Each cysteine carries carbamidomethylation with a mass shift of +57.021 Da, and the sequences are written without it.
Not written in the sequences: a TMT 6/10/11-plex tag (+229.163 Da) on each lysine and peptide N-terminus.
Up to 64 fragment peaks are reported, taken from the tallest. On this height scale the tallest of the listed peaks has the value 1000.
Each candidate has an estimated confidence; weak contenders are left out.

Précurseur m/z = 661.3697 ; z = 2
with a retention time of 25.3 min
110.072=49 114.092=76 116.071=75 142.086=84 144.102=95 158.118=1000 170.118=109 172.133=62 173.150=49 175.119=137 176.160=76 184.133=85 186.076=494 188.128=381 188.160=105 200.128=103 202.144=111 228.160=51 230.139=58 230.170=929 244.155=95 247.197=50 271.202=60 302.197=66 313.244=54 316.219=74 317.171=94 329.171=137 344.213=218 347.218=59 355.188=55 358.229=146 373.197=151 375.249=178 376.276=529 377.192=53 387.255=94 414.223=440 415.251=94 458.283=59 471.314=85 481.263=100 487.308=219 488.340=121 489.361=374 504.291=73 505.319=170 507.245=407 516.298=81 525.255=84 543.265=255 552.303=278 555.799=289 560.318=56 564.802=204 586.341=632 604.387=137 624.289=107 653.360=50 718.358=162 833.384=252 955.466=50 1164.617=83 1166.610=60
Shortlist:
#1 NATSDDIK [very high, 99%]
Theoretical neutral mass: 1320.7291 Da | Precursor mass error: -3.2 ppm | Share of listed intensity explained: 26% | Cleavages seen: 6 of 7 | Measured neutral mass: 1320.725 Da
Interpreted peaks: 230.170: whole tag; 316.219: a1; 344.213: b1; 376.276: y1; 387.255: a2; 415.251: b2; 489.361: y2; 516.298: b3; 604.387: y3; 718.358: b5; 833.384: b6

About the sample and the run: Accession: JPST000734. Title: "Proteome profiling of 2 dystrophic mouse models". Sampled organism(s): Mus musculus. Experimental condition: strain: C57BL/6 background; material: tibialis anterior muscle; health: mixed: healthy and Duchenne muscular dystrophy models; time: 16 weeks of age; multiplexed genotypes: wild type, mdx, mdx52 (3 mice each); fraction: IEF fraction 31. The proteins had been digested by trypsin. The instrument was Q Exactive, and the fragmentation method was HCD.